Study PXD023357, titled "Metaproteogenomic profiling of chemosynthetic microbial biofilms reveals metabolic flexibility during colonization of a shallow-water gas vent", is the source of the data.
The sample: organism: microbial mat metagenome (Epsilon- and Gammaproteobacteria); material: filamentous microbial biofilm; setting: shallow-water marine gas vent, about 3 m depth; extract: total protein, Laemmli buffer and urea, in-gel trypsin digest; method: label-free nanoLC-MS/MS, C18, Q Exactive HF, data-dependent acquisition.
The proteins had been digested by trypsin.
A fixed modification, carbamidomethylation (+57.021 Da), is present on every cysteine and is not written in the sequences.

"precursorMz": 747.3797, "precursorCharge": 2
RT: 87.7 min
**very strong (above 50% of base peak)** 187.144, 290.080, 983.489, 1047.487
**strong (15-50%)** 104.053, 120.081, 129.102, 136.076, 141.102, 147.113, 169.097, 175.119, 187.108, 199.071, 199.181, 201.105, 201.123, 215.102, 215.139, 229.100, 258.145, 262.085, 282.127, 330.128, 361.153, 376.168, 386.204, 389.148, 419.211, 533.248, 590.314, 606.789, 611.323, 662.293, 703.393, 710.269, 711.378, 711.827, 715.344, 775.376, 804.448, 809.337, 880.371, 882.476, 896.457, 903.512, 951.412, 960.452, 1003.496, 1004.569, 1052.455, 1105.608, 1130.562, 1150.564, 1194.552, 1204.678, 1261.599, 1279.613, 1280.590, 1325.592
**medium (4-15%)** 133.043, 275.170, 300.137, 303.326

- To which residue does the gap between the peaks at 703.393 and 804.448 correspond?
  The match is threonine (T): gap 101.055, residue mass 101.048.

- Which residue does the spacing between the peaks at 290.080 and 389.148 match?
  Delta = 99.068; match: valine (V) (residue mass 99.068).

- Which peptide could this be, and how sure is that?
  CEVTTVTLSVEQK
Posterior probability: 0.99

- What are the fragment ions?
  - y1-H2O, 129.102
- a1, 133.043
- y1, 147.113
- y2-NH3, 258.145
- a2, 262.085
- y2, 275.170
- b2, 290.080
- a3, 361.153
- y3-H2O, 386.204
- b3, 389.148
- y5, 590.314
- y6, 703.393
- y7, 804.448
- y8, 903.512
- y9, 1004.569
- y10, 1105.608
- y11, 1204.678

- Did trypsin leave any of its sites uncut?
  None.

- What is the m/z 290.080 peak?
  At m/z 290.080 the ion is b2, which denotes the first 2 residues (CE), charge 1+.

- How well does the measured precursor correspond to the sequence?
  The error is +0.4 ppm, given a calculated m/z of 747.3794.